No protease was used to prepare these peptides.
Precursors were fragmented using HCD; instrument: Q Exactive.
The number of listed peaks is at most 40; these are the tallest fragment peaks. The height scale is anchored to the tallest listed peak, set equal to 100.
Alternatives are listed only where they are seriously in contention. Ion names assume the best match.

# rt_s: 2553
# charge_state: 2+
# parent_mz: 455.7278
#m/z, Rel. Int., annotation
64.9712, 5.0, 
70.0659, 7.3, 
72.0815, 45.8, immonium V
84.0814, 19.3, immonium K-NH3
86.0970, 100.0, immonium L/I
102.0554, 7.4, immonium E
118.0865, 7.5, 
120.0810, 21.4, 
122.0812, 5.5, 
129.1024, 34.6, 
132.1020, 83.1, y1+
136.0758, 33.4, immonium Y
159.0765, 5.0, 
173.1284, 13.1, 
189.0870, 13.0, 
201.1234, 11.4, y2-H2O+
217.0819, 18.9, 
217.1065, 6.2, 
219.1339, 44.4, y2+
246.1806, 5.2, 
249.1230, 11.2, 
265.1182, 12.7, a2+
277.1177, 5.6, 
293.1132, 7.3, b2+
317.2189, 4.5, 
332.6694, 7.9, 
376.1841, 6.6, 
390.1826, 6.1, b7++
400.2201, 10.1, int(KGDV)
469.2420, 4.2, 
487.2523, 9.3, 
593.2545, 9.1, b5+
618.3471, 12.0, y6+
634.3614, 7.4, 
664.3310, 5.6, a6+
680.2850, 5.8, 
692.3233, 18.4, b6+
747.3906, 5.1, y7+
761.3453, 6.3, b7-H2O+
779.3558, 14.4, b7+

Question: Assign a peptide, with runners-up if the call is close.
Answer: YEKGDVSL
ID confidence: 0.98

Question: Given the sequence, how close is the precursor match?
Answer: The theoretical m/z is 455.7295, which gives an error of -3.6 ppm.

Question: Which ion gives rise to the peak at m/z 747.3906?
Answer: The ion y7+ gives the peak at m/z 747.3906; it corresponds to the last 7 residues (EKGDVSL), charge 1+.

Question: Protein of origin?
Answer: F-box only protein 46 (FBXO46, Q6PJ61), residues 537 to 544.